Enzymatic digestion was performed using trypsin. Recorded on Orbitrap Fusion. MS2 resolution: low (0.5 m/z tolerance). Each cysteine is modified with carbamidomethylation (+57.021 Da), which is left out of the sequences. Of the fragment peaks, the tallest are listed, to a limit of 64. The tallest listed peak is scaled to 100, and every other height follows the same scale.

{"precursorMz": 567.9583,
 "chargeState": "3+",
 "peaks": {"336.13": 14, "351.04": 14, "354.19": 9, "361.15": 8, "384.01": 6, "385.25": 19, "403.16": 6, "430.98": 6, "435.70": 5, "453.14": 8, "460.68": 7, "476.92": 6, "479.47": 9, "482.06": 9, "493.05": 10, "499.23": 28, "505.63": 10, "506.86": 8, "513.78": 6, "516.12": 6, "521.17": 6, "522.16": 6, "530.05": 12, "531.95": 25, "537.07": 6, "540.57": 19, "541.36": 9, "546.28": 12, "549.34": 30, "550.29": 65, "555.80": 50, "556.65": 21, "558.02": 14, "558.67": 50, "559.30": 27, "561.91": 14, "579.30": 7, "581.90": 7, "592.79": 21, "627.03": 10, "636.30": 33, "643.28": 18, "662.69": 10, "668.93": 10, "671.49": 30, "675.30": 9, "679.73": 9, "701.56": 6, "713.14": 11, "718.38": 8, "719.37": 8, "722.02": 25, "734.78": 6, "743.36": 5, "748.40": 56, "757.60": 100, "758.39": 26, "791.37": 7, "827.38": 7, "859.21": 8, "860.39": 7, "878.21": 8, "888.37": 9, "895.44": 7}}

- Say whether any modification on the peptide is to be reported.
  Modifications to report: none.

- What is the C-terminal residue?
  Lysine, i.e. K.

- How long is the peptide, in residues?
  It has 19 residues.

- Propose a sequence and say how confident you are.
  {"GMATASSAHGLGTAALSAK": "99%"}

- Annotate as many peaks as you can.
  * 718.38 = y8
* 888.37 = y10
* 592.79 = y13 2+
* 636.30 = y14 2+
* 671.49 = y15 2+
* 722.02 = y16 2+
* 757.60 = y17 2+
* 361.15 = b4
* 493.05 = b11 2+
* 521.17 = b12 2+
* 748.40 = y17-H2O 2+
* 643.28 = b15 2+ or y7-H2O

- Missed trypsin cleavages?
  It has none.

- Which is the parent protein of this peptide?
  Plastidal glycolate/glycerate translocator 1, chloroplastic (KP509_02G093900, A0A8T2VBU1), residues 457 to 475.